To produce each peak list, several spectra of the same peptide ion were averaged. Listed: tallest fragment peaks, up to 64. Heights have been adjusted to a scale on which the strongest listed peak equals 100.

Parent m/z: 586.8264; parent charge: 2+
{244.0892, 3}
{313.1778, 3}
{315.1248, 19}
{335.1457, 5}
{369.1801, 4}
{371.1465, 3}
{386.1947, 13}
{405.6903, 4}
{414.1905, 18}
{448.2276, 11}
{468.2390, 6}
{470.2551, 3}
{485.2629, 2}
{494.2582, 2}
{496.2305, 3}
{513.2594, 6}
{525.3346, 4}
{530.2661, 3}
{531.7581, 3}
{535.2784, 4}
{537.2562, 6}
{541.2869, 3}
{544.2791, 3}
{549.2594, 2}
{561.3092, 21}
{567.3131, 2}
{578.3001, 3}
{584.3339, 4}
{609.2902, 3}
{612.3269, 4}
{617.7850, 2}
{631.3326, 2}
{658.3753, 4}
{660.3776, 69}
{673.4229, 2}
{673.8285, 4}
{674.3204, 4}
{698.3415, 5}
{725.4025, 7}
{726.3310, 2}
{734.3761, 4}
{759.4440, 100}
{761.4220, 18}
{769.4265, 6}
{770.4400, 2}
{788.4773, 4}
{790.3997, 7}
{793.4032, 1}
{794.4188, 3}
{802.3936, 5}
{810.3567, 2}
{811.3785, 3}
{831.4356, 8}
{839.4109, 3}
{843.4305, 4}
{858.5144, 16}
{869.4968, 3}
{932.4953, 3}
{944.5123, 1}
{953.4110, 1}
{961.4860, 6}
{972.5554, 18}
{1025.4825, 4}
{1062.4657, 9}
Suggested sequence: AENVVVLLC(cam)R
Reliability: confident, 99%
Elemental formula: C50H89N15O15S; Calculated mass: 1171.6383 Da; Intensity explained: 65%; Residues the ladder does not order: A1-E2, C9-R10
Peak labels: 335.15 y2; 448.23 y3; 561.31 y4; 660.38 y5; 759.44 y6; 858.51 y7; 972.56 y8; 315.12 b3; 414.19 b4; 513.26 b5; 612.33 b6; 725.40 b7; 544.28 y4-17; 496.23 b5-17; 386.19 a4; 485.26 a5; 584.33 a6; 578.30 precursor-17^2; 244.09 internal-EN; 313.18 internal-NVV

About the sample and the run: Sample source (organism): Zea mays. Ion dissociation was performed by CID.